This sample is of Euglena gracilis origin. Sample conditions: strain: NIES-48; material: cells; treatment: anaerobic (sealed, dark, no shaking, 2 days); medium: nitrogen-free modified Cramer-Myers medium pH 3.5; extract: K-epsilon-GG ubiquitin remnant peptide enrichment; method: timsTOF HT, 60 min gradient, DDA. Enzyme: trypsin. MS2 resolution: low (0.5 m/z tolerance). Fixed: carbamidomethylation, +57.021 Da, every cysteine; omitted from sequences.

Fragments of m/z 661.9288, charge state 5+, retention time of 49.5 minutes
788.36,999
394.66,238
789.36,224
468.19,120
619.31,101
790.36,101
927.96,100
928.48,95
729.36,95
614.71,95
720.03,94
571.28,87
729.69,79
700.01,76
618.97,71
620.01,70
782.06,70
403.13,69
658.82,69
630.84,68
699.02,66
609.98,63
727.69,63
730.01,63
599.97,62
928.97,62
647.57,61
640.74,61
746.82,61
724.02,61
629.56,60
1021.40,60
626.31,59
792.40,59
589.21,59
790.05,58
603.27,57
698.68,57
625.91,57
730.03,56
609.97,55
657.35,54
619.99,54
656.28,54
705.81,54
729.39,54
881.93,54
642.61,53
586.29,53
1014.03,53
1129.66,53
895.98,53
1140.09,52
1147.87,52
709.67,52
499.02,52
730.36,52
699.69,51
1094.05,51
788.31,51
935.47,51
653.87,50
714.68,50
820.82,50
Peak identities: y(6) at 788.36; y(6)²⁺ at 394.66; y(7) at 935.47; y(7)²⁺ at 468.19; b(5) at 619.31; b(12)²⁺ at 720.03; b(16)²⁺ at 927.96; b(19)³⁺ at 729.36; y(6) 13C at 789.36
Sequences that fit:
1. YRVAQ(deam)VIHGRWAM(ox)LGVLGCWFPECINR (confidence 75%)
2. something else (confidence 25%)
Precursor neutral mass: 3304.608 Da